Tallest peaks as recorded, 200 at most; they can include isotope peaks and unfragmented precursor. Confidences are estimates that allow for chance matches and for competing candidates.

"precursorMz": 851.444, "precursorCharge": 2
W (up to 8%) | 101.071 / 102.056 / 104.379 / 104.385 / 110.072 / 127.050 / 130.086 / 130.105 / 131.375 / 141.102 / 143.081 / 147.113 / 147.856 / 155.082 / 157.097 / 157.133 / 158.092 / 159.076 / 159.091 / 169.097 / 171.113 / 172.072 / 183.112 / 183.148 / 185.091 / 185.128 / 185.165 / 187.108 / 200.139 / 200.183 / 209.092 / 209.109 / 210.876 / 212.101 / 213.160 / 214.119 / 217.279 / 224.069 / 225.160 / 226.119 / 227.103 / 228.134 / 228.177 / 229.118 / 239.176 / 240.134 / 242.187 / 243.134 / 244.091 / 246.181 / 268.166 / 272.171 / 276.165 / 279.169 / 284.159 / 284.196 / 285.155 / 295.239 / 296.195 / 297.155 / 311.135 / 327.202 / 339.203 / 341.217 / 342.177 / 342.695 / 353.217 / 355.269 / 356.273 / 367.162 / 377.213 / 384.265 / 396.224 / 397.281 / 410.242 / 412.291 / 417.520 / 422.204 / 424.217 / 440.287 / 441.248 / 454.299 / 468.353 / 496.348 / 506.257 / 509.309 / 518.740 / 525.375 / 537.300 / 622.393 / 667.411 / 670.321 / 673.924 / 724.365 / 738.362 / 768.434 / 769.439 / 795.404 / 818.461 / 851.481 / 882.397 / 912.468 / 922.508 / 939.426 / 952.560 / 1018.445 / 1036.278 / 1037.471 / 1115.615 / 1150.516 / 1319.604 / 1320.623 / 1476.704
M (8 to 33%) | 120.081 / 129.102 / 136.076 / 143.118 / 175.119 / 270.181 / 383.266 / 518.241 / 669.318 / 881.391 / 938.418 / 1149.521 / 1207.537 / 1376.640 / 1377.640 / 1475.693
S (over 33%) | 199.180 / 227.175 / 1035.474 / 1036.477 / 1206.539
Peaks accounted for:
102.056	immonium E
129.102	internal-VG-CO
130.105	internal-VG-CO isotope
136.076	immonium Y
143.118	internal-GL-CO
155.082	internal-PG
157.097	internal-VG
158.092	y1-NH3
171.113	internal-GL
172.072	internal-GN
175.119	y1
185.165	internal-IV-CO
199.180	a2
200.183	a2 isotope
212.101	internal-NP
213.160	internal-IV
227.175	b2
228.134	internal-GLG
228.177	b2 isotope
270.181	internal-IVG
276.165	y2
285.155	internal-LGN
327.202	internal-VGLG
342.177	internal-GLGN
355.269	a4
356.273	a4 isotope
367.162	internal-PGPD
377.213	y3
383.266	b4
468.353	a5
496.348	b5
506.257	y4
518.241	y9++
518.740	y9++ isotope
667.411	b7
669.318	y5
670.321	y5 isotope
738.362	y14++
881.391	y7
882.397	y7 isotope
938.418	y8
939.426	y8 isotope
1018.445	y9-NH3
1035.474	y9
1036.477	y9 isotope
1149.521	y10
1150.516	y10 isotope
1206.539	y11
1207.537	y11 isotope
1319.604	y12
1376.640	y13
1377.640	y13 isotope
1475.693	y14
1476.704	y14 isotope
First choice: LIVGLGNPGPDYETTR [high]
Calculated monoisotopic mass: 1700.8733 Da | Intensity explained: 69% | Bonds covered: 13 of 15 | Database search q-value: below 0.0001 | Measured neutral mass: 1700.873 Da

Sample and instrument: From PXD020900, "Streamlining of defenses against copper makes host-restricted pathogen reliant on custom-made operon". The sample comes from Bordetella bronchiseptica. The sample: material: cells; medium: Stainer-Scholte medium. Digest: trypsin. The mass spectrometer used for acquisition was Q Exactive.